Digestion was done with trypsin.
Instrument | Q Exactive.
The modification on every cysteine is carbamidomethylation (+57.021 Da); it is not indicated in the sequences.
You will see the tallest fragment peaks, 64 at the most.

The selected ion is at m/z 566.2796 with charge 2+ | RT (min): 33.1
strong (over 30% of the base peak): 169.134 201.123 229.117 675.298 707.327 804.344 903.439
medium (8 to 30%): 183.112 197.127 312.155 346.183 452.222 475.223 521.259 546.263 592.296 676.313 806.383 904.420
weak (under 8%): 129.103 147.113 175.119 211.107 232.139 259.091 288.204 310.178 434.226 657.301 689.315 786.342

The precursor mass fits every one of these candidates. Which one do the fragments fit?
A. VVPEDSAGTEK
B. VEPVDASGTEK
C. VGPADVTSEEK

B - VEPVDASGTEK. The matched b and y ions number 4 for A, 9 for B and 1 for C.

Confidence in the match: 99%
What each peak is:
129.10: y1-H2O
147.11: y1
169.13: internal-PV-CO
197.13: internal-PV
201.12: a2
211.11: b2-H2O
229.12: b2
312.16: internal-PVD
434.23: y4
452.22: y9++
521.26: y5
592.30: y6
689.32: y7-H2O
707.33: y7
806.38: y8
903.44: y9